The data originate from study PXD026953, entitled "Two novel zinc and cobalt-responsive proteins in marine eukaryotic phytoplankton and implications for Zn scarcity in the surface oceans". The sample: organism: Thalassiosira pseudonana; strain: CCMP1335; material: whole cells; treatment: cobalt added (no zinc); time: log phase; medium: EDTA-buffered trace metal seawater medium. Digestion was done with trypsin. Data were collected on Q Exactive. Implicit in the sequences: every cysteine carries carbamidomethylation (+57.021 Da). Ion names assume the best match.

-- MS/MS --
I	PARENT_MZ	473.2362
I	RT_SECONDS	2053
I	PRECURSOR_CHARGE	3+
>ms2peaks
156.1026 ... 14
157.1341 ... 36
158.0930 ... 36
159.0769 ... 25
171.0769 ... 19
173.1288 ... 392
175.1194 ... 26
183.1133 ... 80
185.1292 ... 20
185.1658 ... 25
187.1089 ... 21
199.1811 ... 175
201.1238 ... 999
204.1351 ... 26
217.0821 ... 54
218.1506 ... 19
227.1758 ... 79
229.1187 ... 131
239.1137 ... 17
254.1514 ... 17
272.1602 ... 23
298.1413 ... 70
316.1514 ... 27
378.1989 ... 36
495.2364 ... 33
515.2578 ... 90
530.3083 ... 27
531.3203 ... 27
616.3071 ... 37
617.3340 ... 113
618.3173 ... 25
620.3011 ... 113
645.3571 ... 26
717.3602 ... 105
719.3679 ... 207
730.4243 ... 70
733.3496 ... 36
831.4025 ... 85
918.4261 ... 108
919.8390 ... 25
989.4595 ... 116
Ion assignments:
m/z 157.13: LA-CO internal
m/z 159.08: AS internal
m/z 185.13: LA internal
m/z 187.11: y2-NH3
m/z 201.12: a2
m/z 204.14: y2
m/z 229.12: b2
m/z 239.11: TH internal
m/z 254.15: SLA-H2O internal
m/z 272.16: SLA internal
m/z 298.14: b3-H2O
m/z 316.15: b3
m/z 378.20: y4
m/z 495.24: y10++
m/z 515.26: y5
m/z 616.31: y6
m/z 717.36: y7
m/z 831.40: y8
m/z 918.43: y9
m/z 989.46: y10
Likeliest peptide: DLSLASNTTHSSGK
Confidence in the match: 0.99
Competing matches: none
Modifications: none
Molecular formula: C57H96N18O24
Monoisotopic mass: 1416.6845 Da
Bonds covered: 10 of 13
Protein: Uncharacterized protein (THAPSDRAFT_25918, B8BQH4)